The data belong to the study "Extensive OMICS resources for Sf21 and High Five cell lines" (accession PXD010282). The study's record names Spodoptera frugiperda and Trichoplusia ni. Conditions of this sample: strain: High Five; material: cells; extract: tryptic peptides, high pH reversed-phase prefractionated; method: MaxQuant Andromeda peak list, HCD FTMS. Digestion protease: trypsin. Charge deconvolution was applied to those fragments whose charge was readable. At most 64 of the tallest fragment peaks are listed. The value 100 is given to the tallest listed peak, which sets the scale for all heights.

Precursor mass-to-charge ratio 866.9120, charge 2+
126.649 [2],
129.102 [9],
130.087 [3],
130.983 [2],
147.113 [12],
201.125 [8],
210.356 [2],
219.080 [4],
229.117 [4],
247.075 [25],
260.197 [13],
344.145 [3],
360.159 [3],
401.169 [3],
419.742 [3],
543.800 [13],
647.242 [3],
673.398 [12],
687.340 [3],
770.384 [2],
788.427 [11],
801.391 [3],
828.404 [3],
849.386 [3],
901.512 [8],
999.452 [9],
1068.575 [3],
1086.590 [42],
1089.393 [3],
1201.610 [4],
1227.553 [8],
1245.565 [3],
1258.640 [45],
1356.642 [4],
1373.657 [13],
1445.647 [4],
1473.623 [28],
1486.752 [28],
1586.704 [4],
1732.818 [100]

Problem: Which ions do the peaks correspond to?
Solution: 147.113 [y1], 260.197 [y2], 673.398 [y5], 788.427 [y6], 901.512 [y7], 1086.590 [y9], 543.800 [y9++], 1201.610 [y10], 1258.640 [y11], 1373.657 [y12], 687.340 [y12++], 1486.752 [y13], 801.391 [y14++], 247.075 [b2], 360.159 [b3], 1473.623 [b13], 1586.704 [b14], 129.102 [y1-H2O], 130.087 [y1-NH3], 1068.575 [y9-H2O], 1356.642 [y12-NH3], 219.080 [a2], 1732.818 [p], 201.125 [DL-CO internal], 229.117 [DL internal], 344.145 [DLN(+0.98) internal], 401.169 [DLN(+0.98)G internal]

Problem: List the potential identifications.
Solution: MDLN(+0.98)GDGQIDRQELK [0.99]

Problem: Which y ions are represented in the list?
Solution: y1, y2, y5, y6, y7, y9, y10, y11, y12, y13 and y14.

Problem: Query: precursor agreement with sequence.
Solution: Calculation gives m/z 866.9122, hence an error of -0.2 ppm.

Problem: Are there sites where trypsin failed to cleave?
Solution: Missed sites: 1, after R11.

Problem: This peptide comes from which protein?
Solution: Reticulocalbin-3 (LOC113501104, A0A7E5WB83, Trichoplusia ni), residues 94 to 108.